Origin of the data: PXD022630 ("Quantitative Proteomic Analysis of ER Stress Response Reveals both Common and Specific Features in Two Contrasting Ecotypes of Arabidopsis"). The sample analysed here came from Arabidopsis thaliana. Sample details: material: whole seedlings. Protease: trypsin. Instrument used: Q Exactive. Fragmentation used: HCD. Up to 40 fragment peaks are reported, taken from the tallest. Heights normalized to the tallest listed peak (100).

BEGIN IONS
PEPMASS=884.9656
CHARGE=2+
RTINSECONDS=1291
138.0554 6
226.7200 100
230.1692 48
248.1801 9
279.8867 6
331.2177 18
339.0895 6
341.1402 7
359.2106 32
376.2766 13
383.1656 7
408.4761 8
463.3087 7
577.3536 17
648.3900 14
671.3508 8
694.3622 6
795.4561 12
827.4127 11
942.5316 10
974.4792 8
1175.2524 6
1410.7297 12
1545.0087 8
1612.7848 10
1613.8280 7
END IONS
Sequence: [+229.1629]-EPENQFFANSK[+229.1629] (99%)
Mods: a TMT 6/10/11-plex tag on the N-terminus and a TMT 6/10/11-plex tag on K11; Calculated monoisotopic mass: 1767.9197 Da; Bond coverage: 7 of 10; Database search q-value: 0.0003; Measured neutral mass: 1767.917 Da; Stretches of unproven order: P2-Q5
Fragment assignments: 230.1692 = cleaved tag, 331.2177 = a1, 359.2106 = b1, 376.2766 = y1, 463.3087 = y2, 577.3536 = y3, 648.3900 = y4, 795.4561 = y5, 827.4127 = b5, 942.5316 = y6, 974.4792 = b6, 1410.7297 = y10